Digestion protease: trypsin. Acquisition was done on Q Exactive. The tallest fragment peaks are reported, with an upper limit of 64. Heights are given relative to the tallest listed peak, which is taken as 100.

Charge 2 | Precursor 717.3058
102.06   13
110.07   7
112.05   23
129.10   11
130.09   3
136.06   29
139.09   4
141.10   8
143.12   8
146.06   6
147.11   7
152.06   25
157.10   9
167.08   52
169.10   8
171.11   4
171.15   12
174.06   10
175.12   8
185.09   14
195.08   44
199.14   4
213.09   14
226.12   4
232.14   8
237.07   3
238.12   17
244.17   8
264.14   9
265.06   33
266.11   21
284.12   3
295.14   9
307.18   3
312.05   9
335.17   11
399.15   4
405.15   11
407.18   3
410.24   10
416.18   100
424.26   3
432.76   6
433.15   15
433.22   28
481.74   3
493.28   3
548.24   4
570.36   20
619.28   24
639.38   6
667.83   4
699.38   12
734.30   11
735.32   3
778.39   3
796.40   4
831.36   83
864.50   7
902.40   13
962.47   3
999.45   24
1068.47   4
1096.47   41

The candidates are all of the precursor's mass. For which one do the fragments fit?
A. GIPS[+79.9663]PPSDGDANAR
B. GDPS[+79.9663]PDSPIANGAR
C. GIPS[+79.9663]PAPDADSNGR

C, sequence GIPS[+79.9663]PAPDADSNGR. b and y ions matched: 4 for A, 1 for B and 11 for C.

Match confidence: firm, 99%
Fragment annotation:
* 143.12 = a(2)
* 171.11 = b(2)
* 175.12 = y(1)
* 232.14 = y(2)
* 284.12 = int. APD
* 407.18 = y(8)-H2O++
* 416.18 = y(8)++
* 433.15 = int. PS[+79.9663]PA
* 433.22 = y(4)
* 548.24 = y(5)
* 619.28 = y(6)
* 734.30 = y(7)
* 831.36 = y(8)
* 902.40 = y(9)
* 999.45 = y(10)
* 1068.47 = y(11)-H3PO4